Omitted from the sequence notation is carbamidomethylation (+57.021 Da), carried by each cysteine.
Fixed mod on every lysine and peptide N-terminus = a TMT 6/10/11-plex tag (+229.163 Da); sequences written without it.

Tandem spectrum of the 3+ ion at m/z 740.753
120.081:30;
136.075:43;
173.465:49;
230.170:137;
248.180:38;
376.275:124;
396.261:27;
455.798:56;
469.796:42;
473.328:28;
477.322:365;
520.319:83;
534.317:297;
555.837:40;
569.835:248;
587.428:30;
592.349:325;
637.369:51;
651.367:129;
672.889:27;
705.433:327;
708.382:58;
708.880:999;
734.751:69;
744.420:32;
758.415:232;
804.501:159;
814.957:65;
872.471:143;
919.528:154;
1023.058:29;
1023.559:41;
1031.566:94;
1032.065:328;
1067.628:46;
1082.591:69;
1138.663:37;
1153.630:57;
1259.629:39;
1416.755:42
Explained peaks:
y(1) +K: 376.275
y(2) +T: 477.322
y(3) +D: 592.349
y(4) +L: 705.433
y(5) +V: 804.501
y(6) +D: 919.528
y(7) +Y: 1082.591
y(8) +A: 1153.630
b(1) +K: 587.428
b(3) 2+ +FG: 396.261
b(4) 2+ +F: 469.796
b(5) +E: 1067.628
b(5) 2+: 534.317
b(6) +A: 1138.663
b(6) 2+: 569.835
b(7) 2+ +Y: 651.367
b(8) +D: 1416.755
b(8) 2+: 708.880
b(9) 2+ +V: 758.415
b(10) 2+ +L: 814.957
b(11) 2+ +D: 872.471
p-H2O 3+: 734.751
immonium F: 120.081
immonium Y: 136.075
intact tag: 230.170
Interpretation: KFGFEAYDVLDTK, probability 99%
Elemental formula: C96[13C]12H165N18[15N]3O28 | Theoretical neutral mass: 2219.2447 Da | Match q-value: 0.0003 | Source protein: N-acetyltransferase-like protein (CTHT_0055410, G0SC02) | Position in protein: 196-208 | Residues the ladder does not order: F2-G3

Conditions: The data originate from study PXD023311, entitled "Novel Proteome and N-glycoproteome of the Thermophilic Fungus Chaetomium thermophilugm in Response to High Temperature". Material from Thermochaetoides thermophila was analysed. Sample details: strain: CGMCC 3.17990; material: mycelium; medium: CCM medium; time: 3 days growth; temperature: 30, 50 and 55 °C mixed in one TMT set; fraction: 7. Protease for the digest: trypsin. Instrument and fragmentation method: Q Exactive Plus, HCD.